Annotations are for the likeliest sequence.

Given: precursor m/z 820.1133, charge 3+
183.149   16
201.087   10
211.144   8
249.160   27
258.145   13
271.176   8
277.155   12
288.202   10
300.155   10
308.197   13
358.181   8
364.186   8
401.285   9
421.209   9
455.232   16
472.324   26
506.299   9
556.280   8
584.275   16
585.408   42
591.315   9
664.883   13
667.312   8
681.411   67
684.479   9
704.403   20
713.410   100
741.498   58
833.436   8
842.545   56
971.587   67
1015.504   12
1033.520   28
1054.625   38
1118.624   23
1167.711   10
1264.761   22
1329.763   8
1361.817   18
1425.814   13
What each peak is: [(183.149, "PL-CO internal"), (201.087, "EA internal"), (211.144, "PL internal"), (249.160, "a2"), (258.145, "LSG internal"), (271.176, "y2-NH3"), (277.155, "b2"), (288.202, "y2"), (300.155, "GIE internal"), (308.197, "PPL internal"), (358.181, "PLM[Oxidation] internal"), (364.186, "b3"), (401.285, "y3"), (421.209, "b4"), (455.232, "PPLM[Oxidation] internal"), (472.324, "y4"), (584.275, "PPLM[Oxidation]E internal"), (585.408, "y5"), (591.315, "b6"), (664.883, "y12^2+"), (681.411, "y13-CH4SO^2+"), (684.479, "y6"), (704.403, "b7"), (713.410, "y13^2+"), (741.498, "y7"), (833.436, "b8"), (842.545, "y8"), (971.587, "y9"), (1015.504, "b10-H2O"), (1033.520, "b10"), (1054.625, "y10-CH4SO"), (1118.624, "y10"), (1167.711, "y11-CH4SO"), (1264.761, "y12-CH4SO"), (1361.817, "y13-CH4SO"), (1425.814, "y13")]
Candidate peptides: {"YLSGLGIEAEPPLM[Oxidation]ETGVIALLR": "99%"}
Elemental formula: C111H184N26O34S | Precursor mass error: -0.3 ppm | Intensity explained: 96% | Bond coverage: 17 of 22 | From protein: Peptidase, M20/M25/M40 family (CT1052, Q8KDJ8) | Residues: 51-73 | Measured neutral mass: 2457.318 Da | Stretches of unproven order: Y1-L2, L5-G6, A9-E10, P12-L13, L22-R23

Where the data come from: Species of origin: Chlorobaculum tepidum TLS. Conditions of this sample: material: whole cell lysate; time: 20 hours post incubation. Cleavage enzyme: trypsin. The fragments were produced by HCD.